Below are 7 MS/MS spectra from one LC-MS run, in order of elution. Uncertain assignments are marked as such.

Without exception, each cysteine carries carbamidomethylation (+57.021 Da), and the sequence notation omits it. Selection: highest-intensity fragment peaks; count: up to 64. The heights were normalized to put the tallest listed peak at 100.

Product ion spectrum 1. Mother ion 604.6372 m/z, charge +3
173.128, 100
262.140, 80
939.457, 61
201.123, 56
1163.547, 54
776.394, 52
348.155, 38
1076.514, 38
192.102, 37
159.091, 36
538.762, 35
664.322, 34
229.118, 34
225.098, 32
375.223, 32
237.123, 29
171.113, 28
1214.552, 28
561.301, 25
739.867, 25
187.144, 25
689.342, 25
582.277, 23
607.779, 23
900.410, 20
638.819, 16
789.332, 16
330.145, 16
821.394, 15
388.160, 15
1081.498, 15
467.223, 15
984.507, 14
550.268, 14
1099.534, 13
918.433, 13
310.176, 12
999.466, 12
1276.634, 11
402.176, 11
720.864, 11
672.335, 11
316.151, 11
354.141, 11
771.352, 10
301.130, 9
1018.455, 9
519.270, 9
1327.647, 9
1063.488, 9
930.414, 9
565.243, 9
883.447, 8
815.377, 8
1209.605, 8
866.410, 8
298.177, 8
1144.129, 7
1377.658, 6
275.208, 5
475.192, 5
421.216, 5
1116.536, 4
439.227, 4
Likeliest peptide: GLYTTISHYSQWIDK
Posterior probability: 0.99
Elemental formula: C84H122N20O25 | Monoisotopic mass: 1810.8890 Da | Backbone bonds with an ion: 11 of 14
Identified fragments:
y2 262.140
y3 375.223
y4 561.301
y6 776.394
y7 939.457
y8 1076.514
y8²⁺ 538.762
y9 1163.547
y9²⁺ 582.277
y10 1276.634
y10²⁺ 638.819
y11²⁺ 689.342
y12²⁺ 739.867
y13²⁺ 821.394
b2 171.113
y5-NH3 672.335
internal IS-CO 173.128
internal IS 201.123
internal SH 225.098
internal ID 229.118
internal HY 301.130
internal SHY 388.160
internal SQW 402.176
internal TISH 439.227
internal SHYS 475.192
internal YSQW 565.243
imm. W 159.091

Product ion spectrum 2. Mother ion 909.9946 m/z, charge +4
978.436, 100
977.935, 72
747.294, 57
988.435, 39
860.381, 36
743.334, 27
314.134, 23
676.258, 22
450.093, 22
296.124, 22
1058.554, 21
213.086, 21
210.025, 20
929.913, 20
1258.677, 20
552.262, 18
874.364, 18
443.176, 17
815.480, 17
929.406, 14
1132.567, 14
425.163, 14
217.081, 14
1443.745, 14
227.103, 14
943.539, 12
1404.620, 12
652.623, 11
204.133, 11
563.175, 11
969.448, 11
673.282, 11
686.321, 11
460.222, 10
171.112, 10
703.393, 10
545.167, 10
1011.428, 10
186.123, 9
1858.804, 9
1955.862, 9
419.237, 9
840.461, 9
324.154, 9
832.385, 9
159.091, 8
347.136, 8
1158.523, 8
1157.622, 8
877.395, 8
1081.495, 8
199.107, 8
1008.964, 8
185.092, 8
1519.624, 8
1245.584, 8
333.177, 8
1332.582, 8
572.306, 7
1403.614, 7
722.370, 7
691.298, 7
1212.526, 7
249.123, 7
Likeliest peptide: SEVKQIALSYVIGKLTFVDTPTIYEHGSIIEGK isolated at M+1
Posterior probability: 0.90
Elemental formula: C167H267N39O51 | Monoisotopic mass: 3634.9498 Da | Backbone bonds with an ion: 9 of 32
Identified fragments:
y2 204.133
y3 333.177
y7 703.393
y8 840.461
y10 1132.567
y13 1443.745
y13²⁺ 722.370
b2 217.081
b5 572.306
b15²⁺ 815.480
y2-H2O 186.123

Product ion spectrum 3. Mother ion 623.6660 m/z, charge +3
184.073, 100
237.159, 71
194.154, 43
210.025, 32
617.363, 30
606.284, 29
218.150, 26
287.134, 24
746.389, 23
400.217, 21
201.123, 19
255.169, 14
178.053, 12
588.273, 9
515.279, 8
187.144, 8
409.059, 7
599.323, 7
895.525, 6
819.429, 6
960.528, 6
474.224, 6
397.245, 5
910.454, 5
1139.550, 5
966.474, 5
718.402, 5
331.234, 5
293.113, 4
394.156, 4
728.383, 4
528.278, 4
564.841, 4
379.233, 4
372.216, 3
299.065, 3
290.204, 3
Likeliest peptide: [+26.0157]-EKLMAFYETISQAIKA
Posterior probability: 0.85
Monoisotopic mass: 1867.9754 Da | Backbone bonds with an ion: 9 of 15
Identified fragments:
y2 218.150
y3 331.234
y6 617.363
y9 960.528
b3 397.245
b4 528.278
b5 599.323
b6 746.389
b9 1139.550
y2-NH3 201.123
b3-H2O 379.233
b6-H2O 728.383
internal SQA 287.134
internal ISQA 400.217

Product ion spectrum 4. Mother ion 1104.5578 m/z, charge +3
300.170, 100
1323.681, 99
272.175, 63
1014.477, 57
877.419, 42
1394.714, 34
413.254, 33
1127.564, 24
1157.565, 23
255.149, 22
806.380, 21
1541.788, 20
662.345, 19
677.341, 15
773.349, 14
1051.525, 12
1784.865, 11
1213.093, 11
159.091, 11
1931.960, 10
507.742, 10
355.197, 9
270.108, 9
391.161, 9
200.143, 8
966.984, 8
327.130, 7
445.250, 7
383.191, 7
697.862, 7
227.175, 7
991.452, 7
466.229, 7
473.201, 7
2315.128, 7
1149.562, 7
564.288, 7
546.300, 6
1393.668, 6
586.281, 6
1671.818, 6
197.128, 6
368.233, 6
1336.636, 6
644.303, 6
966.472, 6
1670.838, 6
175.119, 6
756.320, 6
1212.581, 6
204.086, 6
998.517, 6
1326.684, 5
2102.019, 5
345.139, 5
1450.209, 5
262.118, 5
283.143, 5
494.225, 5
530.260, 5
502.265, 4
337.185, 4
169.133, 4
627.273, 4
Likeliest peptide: WLILNTQQ[+0.9840]PDGIFNEFAPVIHAEMTGNVR
Posterior probability: 0.40
Next best: WLILNTQ[+0.9840]QPDGIFNEFAPVIHAEMTGNVR (0.40); WLILN[+0.9840]TQQPDGIFNEFAPVIHAEMTGNVR (0.20)
The peaks do not settle the modification site.
Identified fragments (top candidate):
y1 175.119
y4 445.250
y5 546.300
y6 677.341
y7 806.380
y8 877.419
y9 1014.477
y9²⁺ 507.742
y10 1127.564
y10²⁺ 564.288
y12 1323.681
y12²⁺ 662.345
y13 1394.714
y13²⁺ 697.862
y14 1541.788
y15 1670.838
y16 1784.865
y17 1931.960
y17²⁺ 966.472
y19²⁺ 1051.525
y21²⁺ 1157.565
y24²⁺ 1336.636
y25²⁺ 1393.668
y26²⁺ 1450.209
b2 300.170
b3 413.254
b8 998.517
y22-H2O²⁺ 1213.093
a2 272.175
internal PV-CO 169.133
internal PV 197.128
internal LI 227.175
internal FN 262.118
internal PDG 270.108
internal PDGI 383.191
internal FNE 391.161
internal NTQQ[+0.9840] 473.201
internal PDGIF 530.260
internal PDGIFN 644.303
imm. W 159.091

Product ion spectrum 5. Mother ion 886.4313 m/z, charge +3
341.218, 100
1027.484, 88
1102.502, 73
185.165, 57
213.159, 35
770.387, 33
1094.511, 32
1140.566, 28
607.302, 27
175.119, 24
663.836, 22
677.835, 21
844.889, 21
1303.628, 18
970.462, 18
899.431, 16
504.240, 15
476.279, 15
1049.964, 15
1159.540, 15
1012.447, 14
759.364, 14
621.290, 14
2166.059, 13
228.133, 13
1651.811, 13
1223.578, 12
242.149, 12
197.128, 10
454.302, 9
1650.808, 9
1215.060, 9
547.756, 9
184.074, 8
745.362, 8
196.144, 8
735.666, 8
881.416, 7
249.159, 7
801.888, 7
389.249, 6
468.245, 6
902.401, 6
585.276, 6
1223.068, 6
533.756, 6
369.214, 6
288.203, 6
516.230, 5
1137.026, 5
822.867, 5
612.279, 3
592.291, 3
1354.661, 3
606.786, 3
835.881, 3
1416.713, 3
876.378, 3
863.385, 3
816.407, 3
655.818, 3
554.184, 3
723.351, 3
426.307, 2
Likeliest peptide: LVQLPTTTDSFLYLGAEYMSTIR + a calcium ion in place of two protons (+37.947 Da) (site open)
Posterior probability: 0.90
Identified fragments:
y1 175.119
y2 288.203
y3 389.249
y4 476.279
y6 770.387
y7 899.431
y8 970.462
y9 1027.484
y10 1140.566
y11 1303.628
y12 1416.713
y14 1650.808
y15²⁺ 902.401
y19²⁺ 1102.502
y21²⁺ 1223.068
b2 213.159
b3 341.218
b4 454.302
b10 1094.511
b12 1354.661
y7-H2O 881.416
b11-H2O 1223.578
a2 185.165
a4 426.307
internal VQ 228.133
internal QL 242.149
y14 isotope 1651.811

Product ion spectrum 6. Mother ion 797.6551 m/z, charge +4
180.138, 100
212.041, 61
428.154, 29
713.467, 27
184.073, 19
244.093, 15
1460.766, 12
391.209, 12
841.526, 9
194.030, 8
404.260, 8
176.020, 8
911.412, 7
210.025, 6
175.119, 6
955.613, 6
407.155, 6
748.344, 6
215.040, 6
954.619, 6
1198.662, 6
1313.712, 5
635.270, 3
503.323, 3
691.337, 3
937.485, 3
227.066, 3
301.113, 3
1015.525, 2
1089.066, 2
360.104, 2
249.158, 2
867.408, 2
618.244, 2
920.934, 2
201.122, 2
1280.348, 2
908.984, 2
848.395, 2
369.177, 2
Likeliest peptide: DQYLDIYVFGVGNEIFDEDIQPLVTKR isolated at M+1
Posterior probability: 0.99
Elemental formula: C146H220N34O46 | Monoisotopic mass: 3185.5921 Da | Backbone bonds with an ion: 18 of 26
Identified fragments:
y1 175.119
y3 404.260
y4 503.323
y6 713.467
y7 841.526
y8 954.619
y10 1198.662
y11 1313.712
y12 1460.766
y15²⁺ 908.984
y16²⁺ 937.485
y18²⁺ 1015.525
y19²⁺ 1089.066
b2 244.093
b3 407.155
b5 635.270
b6 748.344
b7 911.412
b2-NH3 227.066
b5-NH3 618.244
internal GNE 301.113
internal DED 360.104

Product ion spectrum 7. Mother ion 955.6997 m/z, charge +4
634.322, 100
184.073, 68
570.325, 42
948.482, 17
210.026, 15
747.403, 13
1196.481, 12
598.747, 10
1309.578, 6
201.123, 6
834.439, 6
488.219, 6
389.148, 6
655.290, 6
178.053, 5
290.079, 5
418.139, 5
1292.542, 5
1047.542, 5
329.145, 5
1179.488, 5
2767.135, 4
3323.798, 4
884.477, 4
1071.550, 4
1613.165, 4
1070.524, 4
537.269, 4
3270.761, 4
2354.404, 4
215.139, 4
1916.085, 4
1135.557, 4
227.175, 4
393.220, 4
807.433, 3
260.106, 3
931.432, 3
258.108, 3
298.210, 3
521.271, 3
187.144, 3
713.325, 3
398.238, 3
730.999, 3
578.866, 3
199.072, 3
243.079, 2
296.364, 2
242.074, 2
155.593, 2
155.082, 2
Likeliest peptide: GSDNDASMTAFVLIAMQEASLLCEQSVNSLPGSM[+15.9949]VK isolated at M+3
Posterior probability: 0.65
Next best: GSDNDASMTAFVLIAMQEASLLCEQ[+0.9840]SVNSLPGSM[+15.9949]VK isolated at M+2 (0.10); GSDNDASMTAFVLIAMQ[+0.9840]EASLLCEQSVNSLPGSM[+15.9949]VK isolated at M+2 (0.10)
The extra dalton could be deamidation or an isotope peak.
Identified fragments (top candidate):
y3 393.220
y5 537.269
y6 634.322
y7 747.403
y8 834.439
y9 948.482
y10 1047.542
b12 1196.481
b13 1309.578
y6-CH4SO 570.325
y9-CH4SO 884.477
b3-H2O 242.074
b13-NH3 1292.542
internal LIA 298.210
internal QEA 329.145
internal MQE 389.148
internal CEQ 418.139
internal PGSM[+15.9949]V 488.219

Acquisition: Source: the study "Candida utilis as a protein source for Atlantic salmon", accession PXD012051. Organism(s): Salmo salar. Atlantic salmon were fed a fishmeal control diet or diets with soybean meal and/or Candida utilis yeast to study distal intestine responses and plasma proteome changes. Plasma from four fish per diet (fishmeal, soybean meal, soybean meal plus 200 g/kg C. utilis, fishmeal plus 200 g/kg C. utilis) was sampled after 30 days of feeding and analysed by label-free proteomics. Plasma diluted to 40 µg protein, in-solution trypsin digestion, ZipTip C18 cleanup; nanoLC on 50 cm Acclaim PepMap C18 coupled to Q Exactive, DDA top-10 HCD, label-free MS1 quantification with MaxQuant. Experimental condition: material: blood plasma. Enzymatic digestion was performed using trypsin. Which instrument? Q Exactive.